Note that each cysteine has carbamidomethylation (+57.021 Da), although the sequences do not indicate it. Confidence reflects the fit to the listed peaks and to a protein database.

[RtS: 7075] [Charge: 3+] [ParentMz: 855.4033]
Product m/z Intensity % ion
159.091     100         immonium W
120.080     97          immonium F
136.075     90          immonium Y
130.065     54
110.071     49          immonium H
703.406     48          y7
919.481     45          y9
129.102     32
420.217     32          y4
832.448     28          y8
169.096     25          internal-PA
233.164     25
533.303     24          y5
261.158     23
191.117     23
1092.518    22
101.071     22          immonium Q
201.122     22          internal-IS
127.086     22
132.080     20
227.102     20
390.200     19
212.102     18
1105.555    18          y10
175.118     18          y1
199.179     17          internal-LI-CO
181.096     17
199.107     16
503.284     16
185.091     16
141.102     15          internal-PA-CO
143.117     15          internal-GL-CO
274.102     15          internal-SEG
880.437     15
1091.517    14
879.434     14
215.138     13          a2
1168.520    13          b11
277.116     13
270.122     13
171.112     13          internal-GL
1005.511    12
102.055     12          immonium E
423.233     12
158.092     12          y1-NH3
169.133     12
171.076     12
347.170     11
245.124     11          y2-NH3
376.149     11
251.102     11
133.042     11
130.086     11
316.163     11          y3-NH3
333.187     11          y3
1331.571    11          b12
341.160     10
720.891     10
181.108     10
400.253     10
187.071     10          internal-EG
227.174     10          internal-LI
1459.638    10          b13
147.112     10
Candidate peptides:
- LEAHPAFATDDYQWSEGLISASR | 90%
Mods: none; Formula: C114H166N30O38; Theoretical neutral mass: 2563.1979 Da; Mass error: -3.8 ppm; Bond coverage: 10 of 22

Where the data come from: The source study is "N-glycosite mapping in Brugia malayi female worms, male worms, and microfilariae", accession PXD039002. Species: Brugia malayi. Conditions of this sample: material: microfilariae; time: microfilariae; treatment: PNGase F deglycosylation in 18O water; extract: total tryptic peptides (no enrichment). The sample was digested using trypsin. Tandem mass spectra were obtained on Q Exactive by means of HCD fragmentation.